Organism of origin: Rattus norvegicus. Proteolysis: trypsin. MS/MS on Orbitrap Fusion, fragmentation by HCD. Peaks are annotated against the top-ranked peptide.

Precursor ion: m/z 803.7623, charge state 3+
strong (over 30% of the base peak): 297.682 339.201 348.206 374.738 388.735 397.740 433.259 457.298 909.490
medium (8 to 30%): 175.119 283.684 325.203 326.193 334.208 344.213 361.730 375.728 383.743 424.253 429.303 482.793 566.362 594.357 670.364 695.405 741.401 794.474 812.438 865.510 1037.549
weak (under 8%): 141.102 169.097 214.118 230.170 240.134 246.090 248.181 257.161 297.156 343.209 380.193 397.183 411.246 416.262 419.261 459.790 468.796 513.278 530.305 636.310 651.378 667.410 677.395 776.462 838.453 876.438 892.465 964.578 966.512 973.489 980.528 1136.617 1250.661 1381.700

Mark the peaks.
| m/z | ion |
|---|---|
| 433.26 | b7^2 |
| 348.21 | b5^2 |
| 339.20 | b5-18^2 |
| 297.68 | b4^2 |
| 909.49 | y10-64 |
| 457.30 | b3 |
| 397.74 | b6^2 |
| 388.74 | b6-18^2 |
| 1037.55 | y12-64 |
| 594.36 | b4 |
| 482.79 | b8^2 |
| 424.25 | b7-18^2 |
| 429.30 | a3 |
| 175.12 | y1 |
| 865.51 | b7 |
| 695.41 | b5 |
| 741.40 | y8-64 |
| 794.47 | b6 |
| 670.36 | y7-64 |
| 812.44 | y9-64 |
| 566.36 | a4 |
| 344.21 | b2 |
| 530.31 | y5 |
| 141.10 | internal AP-28 |
| 1250.66 | y14-64 |
| 973.49 | y10 |
| 964.58 | b8 |
| 677.40 | b5-18 |
| 980.53 | y11-64 |
| 169.10 | internal AP |
| 230.17 | intact tag |
| 1136.62 | y13-64 |
| 240.13 | internal APA |
| 776.46 | b6-18 |
| 214.12 | internal NV |
| 416.26 | y4 |
| 297.16 | internal GAPA |
| 246.09 | internal MN |
| 1381.70 | y15-64 |
| 667.41 | a5 |
| 257.16 | y2-17 |
| 513.28 | y5-17 |
| 876.44 | y9 |

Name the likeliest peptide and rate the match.
(+229.16)-GGLHTVAVMNVGAPAAGM(+15.99)NAAVR
Confidence in the match: firm
Competing matches: none close